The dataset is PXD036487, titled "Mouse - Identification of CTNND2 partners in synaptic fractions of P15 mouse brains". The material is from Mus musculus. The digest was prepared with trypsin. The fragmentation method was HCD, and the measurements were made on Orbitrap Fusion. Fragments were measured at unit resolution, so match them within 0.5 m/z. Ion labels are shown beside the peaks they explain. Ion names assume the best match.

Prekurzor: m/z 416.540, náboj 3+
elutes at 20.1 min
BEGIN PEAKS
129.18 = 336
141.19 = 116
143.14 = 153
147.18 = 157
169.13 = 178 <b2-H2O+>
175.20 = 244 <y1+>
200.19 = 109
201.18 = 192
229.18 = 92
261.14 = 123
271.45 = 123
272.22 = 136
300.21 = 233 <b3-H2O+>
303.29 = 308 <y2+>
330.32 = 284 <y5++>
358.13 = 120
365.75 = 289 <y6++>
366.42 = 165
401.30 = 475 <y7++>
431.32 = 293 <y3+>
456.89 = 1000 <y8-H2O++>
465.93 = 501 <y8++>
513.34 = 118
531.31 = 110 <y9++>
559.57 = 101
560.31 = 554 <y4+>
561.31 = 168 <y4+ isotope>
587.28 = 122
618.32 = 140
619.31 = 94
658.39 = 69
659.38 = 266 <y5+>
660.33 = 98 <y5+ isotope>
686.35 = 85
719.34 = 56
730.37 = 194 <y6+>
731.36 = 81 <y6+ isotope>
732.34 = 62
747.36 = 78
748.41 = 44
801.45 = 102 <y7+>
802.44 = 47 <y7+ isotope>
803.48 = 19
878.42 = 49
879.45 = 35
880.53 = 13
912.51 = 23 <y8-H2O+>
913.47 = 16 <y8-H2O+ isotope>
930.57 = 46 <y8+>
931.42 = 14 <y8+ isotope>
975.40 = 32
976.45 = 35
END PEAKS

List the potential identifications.
1) EGMEAAVEKQR: 99%

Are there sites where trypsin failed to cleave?
Yes; the enzyme missed 1, after K9.

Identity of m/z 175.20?
m/z 175.20 represents y1+, namely the last residue (R), charge 1+.

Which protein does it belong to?
5'-3' exoribonuclease 2 (Xrn2, Q9DBR1), residues 124 to 134.